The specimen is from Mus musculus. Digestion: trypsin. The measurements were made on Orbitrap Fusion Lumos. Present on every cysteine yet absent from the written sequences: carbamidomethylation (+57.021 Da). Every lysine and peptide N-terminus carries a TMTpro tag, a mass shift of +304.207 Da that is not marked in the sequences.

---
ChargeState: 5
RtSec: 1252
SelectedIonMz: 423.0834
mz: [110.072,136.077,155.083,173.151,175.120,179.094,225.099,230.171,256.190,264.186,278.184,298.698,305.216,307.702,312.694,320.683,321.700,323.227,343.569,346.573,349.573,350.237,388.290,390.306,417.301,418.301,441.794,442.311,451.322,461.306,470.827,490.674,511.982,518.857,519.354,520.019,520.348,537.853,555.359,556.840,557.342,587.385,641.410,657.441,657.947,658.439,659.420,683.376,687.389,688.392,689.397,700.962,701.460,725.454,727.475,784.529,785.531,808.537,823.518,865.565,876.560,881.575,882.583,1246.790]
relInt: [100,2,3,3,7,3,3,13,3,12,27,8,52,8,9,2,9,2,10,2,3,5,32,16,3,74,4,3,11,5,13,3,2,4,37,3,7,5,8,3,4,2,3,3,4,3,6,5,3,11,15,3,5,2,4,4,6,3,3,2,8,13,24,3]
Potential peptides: {"LHSKPGKK": "near certain"}
Theoretical neutral mass: 2110.3733 Da
Precursor mass error: +3.5 ppm
Backbone bonds with an ion: 6 of 7
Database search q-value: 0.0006
From protein: Rab11 family-interacting protein 5 (Rab11fip5, Q8R361)
Position in protein: 148-155
Organism: Mus musculus
Measured neutral mass: 2110.381 Da
Order taken from the database: G6-K7
Assignments: 110.072 = imm(H), 418.301 = b1, 305.216 = intact tag, 519.354 = y4²⁺, 278.184 = b2²⁺, 390.306 = a1, 470.827 = y3²⁺, 451.322 = y1, 321.700 = b3²⁺, 312.694 = b3-H2O²⁺, 555.359 = b2, 520.348 = internal-SK, 537.853 = b4²⁺, 490.674 = y5³⁺, 225.099 = internal-HS, 155.083 = internal-PG, 346.573 = y4³⁺, 587.385 = internal-KPG